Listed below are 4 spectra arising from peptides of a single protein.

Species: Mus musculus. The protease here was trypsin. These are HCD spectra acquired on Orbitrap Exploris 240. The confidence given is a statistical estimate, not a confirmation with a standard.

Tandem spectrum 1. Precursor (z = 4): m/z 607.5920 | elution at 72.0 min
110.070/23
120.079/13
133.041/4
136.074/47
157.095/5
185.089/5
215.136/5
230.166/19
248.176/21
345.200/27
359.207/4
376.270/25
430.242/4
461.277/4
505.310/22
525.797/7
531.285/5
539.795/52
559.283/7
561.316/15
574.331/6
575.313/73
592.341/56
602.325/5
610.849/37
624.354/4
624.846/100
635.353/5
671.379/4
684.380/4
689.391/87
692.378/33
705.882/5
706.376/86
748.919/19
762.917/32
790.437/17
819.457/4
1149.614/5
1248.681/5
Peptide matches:
1. RREPLPSLEAVYLITPSEK(+229.16) | 99%
Peak labels: 136.074: imm Y, 157.095: int(PS-CO), 185.089: int(PS), 215.136: int(IT), 230.166: intact tag, 345.200: y4^2, 376.270: y1, 505.310: y2, 531.285: b9-NH3^2, 539.795: b9^2, 574.331: y3-H2O, 575.313: b10^2, 592.341: y3, 624.846: b11^2, 635.353: b5-NH3, 671.379: y4-H2O, 689.391: y4, 706.376: b12^2, 762.917: b13^2, 790.437: y5, 819.457: b14^2, 1149.614: b10, 1248.681: b11

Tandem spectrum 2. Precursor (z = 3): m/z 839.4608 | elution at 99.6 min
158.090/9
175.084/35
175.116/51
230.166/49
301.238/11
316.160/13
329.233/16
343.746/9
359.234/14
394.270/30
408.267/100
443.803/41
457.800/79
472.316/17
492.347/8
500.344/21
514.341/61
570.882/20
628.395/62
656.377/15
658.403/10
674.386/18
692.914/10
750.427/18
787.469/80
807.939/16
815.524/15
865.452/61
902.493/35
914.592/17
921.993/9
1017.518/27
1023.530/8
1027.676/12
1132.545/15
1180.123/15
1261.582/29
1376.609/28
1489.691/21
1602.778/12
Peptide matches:
1. (+229.16)-VK(+229.16)EVLLDEDDDLW(+15.99)IALR | 90%
Peak labels: 158.090: y1-NH3, 175.116: y1, 230.166: intact tag, 301.238: a1, 316.160: int(LW(+15.99)), 329.233: b1, 343.746: b2^2, 359.234: y3, 408.267: b3^2, 457.800: b4^2, 472.316: y4, 514.341: b5^2, 570.882: b6^2, 628.395: b7^2, 674.386: y5, 692.914: b8^2, 750.427: b9^2, 787.469: y6, 807.939: b10^2, 815.524: b3, 865.452: b11^2, 902.493: y7, 914.592: b4, 921.993: b12^2, 1017.518: y8, 1027.676: b5, 1132.545: y9, 1261.582: y10, 1376.609: y11, 1489.691: y12, 1602.778: y13

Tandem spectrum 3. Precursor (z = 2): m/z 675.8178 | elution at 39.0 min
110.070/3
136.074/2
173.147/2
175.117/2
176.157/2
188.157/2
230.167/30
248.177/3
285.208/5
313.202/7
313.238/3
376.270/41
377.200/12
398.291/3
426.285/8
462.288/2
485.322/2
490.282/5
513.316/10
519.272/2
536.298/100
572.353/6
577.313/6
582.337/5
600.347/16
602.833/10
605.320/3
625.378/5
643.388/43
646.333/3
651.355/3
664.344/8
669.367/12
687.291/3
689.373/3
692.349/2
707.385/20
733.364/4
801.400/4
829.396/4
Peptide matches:
1. (+229.16)-M(+15.99)LSSC(+47.98)C(+57.02)K(+229.16) | 90%
Peak labels: 230.167: intact tag, 376.270: y1, 377.200: b1, 426.285: b2-CH4SO, 462.288: a2, 490.282: b2, 513.316: b3-CH4SO, 519.272: y2-NH3, 536.298: y2, 577.313: b3, 600.347: b4-CH4SO, 646.333: b4-H2O, 664.344: b4, 687.291: y3

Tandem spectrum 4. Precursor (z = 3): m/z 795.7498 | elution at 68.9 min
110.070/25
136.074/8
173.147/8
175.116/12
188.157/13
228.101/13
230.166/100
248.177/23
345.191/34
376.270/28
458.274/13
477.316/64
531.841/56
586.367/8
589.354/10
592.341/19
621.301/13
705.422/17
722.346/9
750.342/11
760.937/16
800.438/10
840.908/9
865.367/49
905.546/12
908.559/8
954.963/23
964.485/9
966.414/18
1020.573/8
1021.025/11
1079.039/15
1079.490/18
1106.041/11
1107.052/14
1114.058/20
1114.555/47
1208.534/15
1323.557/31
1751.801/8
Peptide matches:
1. (+229.16)-DIM(+31.99)EDTIEDK(+229.16)LDTK(+229.16) | 90%
Peak labels: 230.166: intact tag, 345.191: b1, 376.270: y1, 458.274: b2, 477.316: y2, 531.841: y5^2, 586.367: int(DK(+229.16)L), 589.354: y6^2, 592.341: y3, 621.301: b3, 705.422: y4, 722.346: a4, 750.342: b4, 760.937: y9^2, 840.908: b10^2, 865.367: b5, 954.963: b12^2, 964.485: y12^2, 966.414: b6, 1021.025: y13^2, 1079.490: b7, 1208.534: b8, 1323.557: b9

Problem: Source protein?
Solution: Syntaxin-binding protein 1 (Stxbp1, O08599).

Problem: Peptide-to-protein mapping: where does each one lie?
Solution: MLSSCCK (40-46), RREPLPSLEAVYLITPSEK (64-82), VKEVLLDEDDDLWIALR (276-292), DIMEDTIEDKLDTK (484-497).

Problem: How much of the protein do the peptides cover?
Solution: 57 of the 594 residues, or 10%.